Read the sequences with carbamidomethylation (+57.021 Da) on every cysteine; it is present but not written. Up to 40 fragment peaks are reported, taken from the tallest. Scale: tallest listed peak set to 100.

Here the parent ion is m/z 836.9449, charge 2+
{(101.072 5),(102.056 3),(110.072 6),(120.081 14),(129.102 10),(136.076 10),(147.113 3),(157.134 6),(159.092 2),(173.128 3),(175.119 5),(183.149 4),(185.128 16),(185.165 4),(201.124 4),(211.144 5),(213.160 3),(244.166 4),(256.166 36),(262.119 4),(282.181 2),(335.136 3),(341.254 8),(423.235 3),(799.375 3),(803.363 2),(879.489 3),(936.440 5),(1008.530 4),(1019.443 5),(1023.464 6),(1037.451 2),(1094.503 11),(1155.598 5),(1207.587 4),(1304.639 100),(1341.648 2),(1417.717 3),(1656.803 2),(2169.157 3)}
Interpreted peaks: {"y1+": 175.119, "y3+": 423.235, "y6+": 799.375, "y7+": 936.440, "y8+": 1023.464, "y9+": 1094.503, "y10+": 1207.587, "y11+": 1304.639, "y12+": 1417.717, "b2+": 185.128, "b3+": 256.166, "a2+": 157.134, "IP-CO internal": 183.149, "IP internal": 211.144, "FN internal": 262.119, "AIP internal": 282.181, "H immonium": 110.072, "F immonium": 120.081}
Best match: LAAIPIASHFNDTFR (confidence 99%)
Modifications: none
Molecular formula: C77H117N21O21
Mass error: +1.2 ppm
Explained intensity: 72%
Protein's organism: Gallus gallus
Measured neutral mass: 1671.875 Da
Residues whose order the peaks leave open: L1-A2, F10-D12, T13-F14

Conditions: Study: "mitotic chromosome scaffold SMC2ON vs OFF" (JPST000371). Sample species: Gallus gallus. Proteolysis: trypsin. Measurements were performed with LTQ Orbitrap Velos as the instrument.